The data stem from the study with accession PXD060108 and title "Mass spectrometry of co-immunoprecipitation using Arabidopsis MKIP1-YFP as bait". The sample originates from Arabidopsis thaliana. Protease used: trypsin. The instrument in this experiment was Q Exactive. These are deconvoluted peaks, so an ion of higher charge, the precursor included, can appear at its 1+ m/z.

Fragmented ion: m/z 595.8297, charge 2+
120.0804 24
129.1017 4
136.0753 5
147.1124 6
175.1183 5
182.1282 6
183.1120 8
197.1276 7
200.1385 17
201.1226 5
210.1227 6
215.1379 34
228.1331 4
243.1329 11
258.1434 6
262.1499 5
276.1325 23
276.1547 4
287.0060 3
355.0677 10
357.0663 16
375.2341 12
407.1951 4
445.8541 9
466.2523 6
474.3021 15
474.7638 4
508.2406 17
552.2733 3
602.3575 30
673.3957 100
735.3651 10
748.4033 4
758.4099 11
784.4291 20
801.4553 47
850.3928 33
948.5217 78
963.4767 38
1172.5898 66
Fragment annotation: {"Imm-F": 120.0804, "y1": 175.1183, "int(IS-18)": 183.1120, "int(QV-28)": 200.1385, "int(IS)": 201.1226, "a2": 215.1379, "int(QV)": 228.1331, "b2": 243.1329, "y2": 262.1499, "int(FQ)": 276.1325, "y3": 375.2341, "y8-17^2+": 466.2523, "y4": 474.3021, "y8^2+": 474.7638, "y5": 602.3575, "y6": 673.3957, "y7-17": 784.4291, "y7": 801.4553, "y8": 948.5217}
Interpretation: EIFQAQVISR, probability 99%
PTMs: none | Elemental formula: C53H87N15O16 | Calculated mass: 1189.6455 Da | Mass error: -0.6 ppm | Share of listed intensity explained: 63% | Backbone bonds with an ion: 8 of 9 | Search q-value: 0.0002 | Precursor neutral mass: 1189.645 Da | Residues the ladder does not order: E1-I2